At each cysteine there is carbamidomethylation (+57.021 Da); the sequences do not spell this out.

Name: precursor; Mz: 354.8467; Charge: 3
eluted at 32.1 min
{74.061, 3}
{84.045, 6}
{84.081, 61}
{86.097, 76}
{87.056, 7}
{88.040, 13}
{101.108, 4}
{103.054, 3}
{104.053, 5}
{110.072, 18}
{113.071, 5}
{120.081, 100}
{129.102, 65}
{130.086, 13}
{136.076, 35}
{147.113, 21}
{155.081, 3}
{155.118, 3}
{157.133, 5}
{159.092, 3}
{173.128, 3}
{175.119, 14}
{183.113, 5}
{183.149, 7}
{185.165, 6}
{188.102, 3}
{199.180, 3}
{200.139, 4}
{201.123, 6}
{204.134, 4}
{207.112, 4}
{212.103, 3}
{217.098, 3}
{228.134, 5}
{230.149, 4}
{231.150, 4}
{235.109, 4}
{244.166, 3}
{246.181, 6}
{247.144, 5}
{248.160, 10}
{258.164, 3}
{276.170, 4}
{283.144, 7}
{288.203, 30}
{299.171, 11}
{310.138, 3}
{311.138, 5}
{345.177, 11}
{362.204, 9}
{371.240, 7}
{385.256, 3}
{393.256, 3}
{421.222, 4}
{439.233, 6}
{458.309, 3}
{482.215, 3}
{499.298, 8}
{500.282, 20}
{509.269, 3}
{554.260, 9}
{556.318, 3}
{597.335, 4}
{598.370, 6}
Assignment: KFYDFNTK
Reliability: 99%
Alternative assignments: none
Calculated mass: 1061.5182 Da | Share of listed intensity explained: 53% | Bonds covered: 6 of 7 | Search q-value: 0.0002 | Measured neutral mass: 1061.518 Da | Residues whose order the peaks leave open: K1-F2
Explained peaks: Imm-F 120.081, y1-H2O 129.102, Imm-K-NH3 84.081, Imm-Y 136.076, y1 147.113, y1-NH3 130.086, Imm-D 88.040, y3-NH3 345.177, y2 248.160, b4 554.260, y3 362.204, Imm-N 87.056, b3 439.233, b2 276.170, b3-H2O 421.222, a1 101.108, y2-H2O 230.149, y1++ 74.061, y4 509.269

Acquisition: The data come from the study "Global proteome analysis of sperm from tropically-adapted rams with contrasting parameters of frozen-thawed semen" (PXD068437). Organism: Ovis aries. Experimental condition: strain: hair sheep. Cleavage enzyme: trypsin. The instrument was Q Exactive Plus.